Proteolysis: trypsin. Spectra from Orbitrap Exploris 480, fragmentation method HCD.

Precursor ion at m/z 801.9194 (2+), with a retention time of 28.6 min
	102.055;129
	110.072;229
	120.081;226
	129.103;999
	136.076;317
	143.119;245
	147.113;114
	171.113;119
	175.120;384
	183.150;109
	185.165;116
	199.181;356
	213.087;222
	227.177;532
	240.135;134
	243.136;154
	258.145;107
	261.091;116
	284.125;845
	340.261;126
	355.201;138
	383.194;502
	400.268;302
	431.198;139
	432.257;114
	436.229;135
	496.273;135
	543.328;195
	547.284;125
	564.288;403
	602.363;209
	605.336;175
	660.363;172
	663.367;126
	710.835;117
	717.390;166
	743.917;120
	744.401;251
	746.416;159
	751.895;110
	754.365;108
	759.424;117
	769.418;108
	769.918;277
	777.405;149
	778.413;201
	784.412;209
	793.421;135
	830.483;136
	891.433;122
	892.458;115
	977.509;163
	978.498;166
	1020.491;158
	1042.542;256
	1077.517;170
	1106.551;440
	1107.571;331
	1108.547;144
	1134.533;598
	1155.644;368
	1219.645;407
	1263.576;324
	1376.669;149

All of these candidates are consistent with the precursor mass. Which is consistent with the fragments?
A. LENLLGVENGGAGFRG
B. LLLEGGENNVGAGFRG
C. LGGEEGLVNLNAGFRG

B, i.e. LLLEGGENNVGAGFRG. Matching b and y ions: 4 for A, 12 for B and 2 for C.

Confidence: 0.99
Ion assignments: y4 at 436.229; y6 at 564.288; y7 at 663.367; y8 at 777.405; y9 at 891.433; y10 at 1020.491; y11 at 1077.517; y12 at 1134.533; y13 at 1263.576; y14 at 1376.669; b2 at 227.177; b3 at 340.261; a2 at 199.181; imm. E at 102.055; imm. F at 120.081